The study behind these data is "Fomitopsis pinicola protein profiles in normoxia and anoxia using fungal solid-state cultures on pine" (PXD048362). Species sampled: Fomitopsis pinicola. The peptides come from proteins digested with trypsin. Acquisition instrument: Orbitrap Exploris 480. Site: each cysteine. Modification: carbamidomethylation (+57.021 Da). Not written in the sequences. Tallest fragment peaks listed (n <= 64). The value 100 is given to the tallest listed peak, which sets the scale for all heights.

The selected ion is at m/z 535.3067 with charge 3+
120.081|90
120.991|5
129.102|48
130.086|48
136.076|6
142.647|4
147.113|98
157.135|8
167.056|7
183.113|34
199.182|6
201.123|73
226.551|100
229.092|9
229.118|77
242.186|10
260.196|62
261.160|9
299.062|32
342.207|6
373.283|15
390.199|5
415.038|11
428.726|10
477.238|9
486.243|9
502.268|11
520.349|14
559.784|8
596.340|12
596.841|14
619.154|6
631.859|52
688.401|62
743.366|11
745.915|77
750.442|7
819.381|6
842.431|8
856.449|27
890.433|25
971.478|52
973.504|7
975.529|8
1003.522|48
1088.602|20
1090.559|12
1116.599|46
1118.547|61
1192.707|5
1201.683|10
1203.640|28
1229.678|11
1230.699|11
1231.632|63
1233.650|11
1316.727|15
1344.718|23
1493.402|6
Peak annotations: {"147.113": "y1", "120.081": "imm(F)", "229.118": "b2", "745.915": "y13²⁺", "201.123": "a2", "1231.632": "b11", "260.196": "y2", "688.401": "y12²⁺", "631.859": "y11²⁺", "130.086": "y1-NH3", "129.102": "y1-H2O", "1203.640": "a11", "1344.718": "b12", "1316.727": "a12", "373.283": "y3", "596.841": "y10²⁺+i", "520.349": "y4", "596.340": "y10²⁺", "242.186": "y2-H2O", "261.160": "internal FL", "750.442": "y6"}
Shortlist:
1. IDLAGRDLTEFLIK, near certain, 99%
Modified residues: none; Chemical formula: C73H122N18O22; Precursor error: +0.1 ppm; Share of listed intensity explained: 57%; Backbone bonds with an ion: 9 of 13; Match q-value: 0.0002